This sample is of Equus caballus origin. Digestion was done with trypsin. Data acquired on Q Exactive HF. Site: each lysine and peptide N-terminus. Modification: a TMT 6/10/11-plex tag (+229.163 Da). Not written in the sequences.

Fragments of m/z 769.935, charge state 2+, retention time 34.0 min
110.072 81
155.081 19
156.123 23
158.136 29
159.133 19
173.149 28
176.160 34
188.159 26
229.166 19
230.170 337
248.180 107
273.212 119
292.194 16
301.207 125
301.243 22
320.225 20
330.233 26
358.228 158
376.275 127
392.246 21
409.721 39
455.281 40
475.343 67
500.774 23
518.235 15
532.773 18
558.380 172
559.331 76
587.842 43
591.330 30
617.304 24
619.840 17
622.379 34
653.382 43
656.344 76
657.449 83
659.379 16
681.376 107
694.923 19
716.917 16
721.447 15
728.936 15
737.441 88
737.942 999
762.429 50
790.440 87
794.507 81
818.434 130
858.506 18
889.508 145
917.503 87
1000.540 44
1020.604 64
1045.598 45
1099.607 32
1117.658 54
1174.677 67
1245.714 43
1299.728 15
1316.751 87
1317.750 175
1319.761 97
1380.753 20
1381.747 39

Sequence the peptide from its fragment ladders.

A precursor at m/z 769.935 with charge 2+ means a neutral mass of 1537.855 Da.

y ions in order from the C-terminus, measured from water plus a proton (19.018):
y1 376.275: +357.257 = K(+229.16)
y2 475.343: +99.068 = V
y3 622.379: +147.036 = M(+15.99)
y4 721.447: +99.068 = V
y5 858.506: +137.059 = H
Subtract the last y ion from the whole peptide (MH+): 680.36 = unidentified residues

b ions: N-terminus first, starting mass one proton (1.007):
b1 301.207: +300.200 = A with the terminal +229.16
b2 358.228: +57.021 = G
b3 455.281: +97.053 = P
b5 681.376: +226.095 = maybe E + P; order not shown
b6 818.434: +137.058 = H
b7 917.503: +99.069 = V
From the final b ion to the whole peptide (MH+ minus water): 603.35 = unidentified residues

Result: AGP<226.095>HVM(ox)VK, incomplete where a mass is shown.

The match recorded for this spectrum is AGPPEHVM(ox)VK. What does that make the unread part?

226.095 Da is PE, whose residues add up to 226.095.
The peptide's calculated mass is 1537.869 Da.

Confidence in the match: 0.99
Peak annotations: imm H 110.07; whole tag 230.17; a1 273.21; b1 301.21; a2 330.23; b2 358.23; y1 376.28; b6^2 409.72; b3 455.28; y2 475.34; b8^2 532.77; y3-CH4SO 558.38; y8-CH4SO^2 559.33; y9-CH4SO^2 587.84; y8^2 591.33; y9^2 619.84; y3 622.38; a5 653.38; y4-CH4SO 657.45; b5 681.38; y4 721.45; precursor-CH4SO^2 737.94; a6 790.44; y5-CH4SO 794.51; b6 818.43; y5 858.51; a7 889.51; b7 917.50; b8-CH4SO 1000.54; y7-CH4SO 1020.60; b9-CH4SO 1099.61; y8-CH4SO 1117.66; y9-CH4SO 1174.68